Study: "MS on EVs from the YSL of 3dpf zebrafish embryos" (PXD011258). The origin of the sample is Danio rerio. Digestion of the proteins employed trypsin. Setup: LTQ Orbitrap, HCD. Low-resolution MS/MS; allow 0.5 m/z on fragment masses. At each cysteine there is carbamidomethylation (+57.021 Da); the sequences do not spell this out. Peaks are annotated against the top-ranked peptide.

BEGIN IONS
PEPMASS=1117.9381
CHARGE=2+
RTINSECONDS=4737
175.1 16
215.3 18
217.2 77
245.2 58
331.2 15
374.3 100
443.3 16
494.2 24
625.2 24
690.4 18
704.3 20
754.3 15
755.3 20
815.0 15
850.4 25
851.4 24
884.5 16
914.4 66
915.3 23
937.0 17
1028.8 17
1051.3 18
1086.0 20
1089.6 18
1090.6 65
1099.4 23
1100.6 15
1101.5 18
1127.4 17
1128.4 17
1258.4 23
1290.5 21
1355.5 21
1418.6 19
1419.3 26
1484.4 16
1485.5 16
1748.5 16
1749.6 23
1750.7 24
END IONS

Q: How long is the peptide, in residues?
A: The peptide has 18 residues.

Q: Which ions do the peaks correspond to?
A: 175.1 -> y1; 494.2 -> y4; 625.2 -> y5; 754.3 -> y6; 914.4 -> y7; 1127.4 -> y9; 1258.4 -> y10; 1418.6 -> y11; 1748.5 -> y14; 245.2 -> b2; 374.3 -> b3; 1090.6 -> b9-H2O; 217.2 -> a2; 915.3 -> y7+i

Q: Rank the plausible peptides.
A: {"MIEISNECMNVCEMGM(ox)DR": "95%", "MIEISNECMNVCEM(ox)GMDR": "5%"}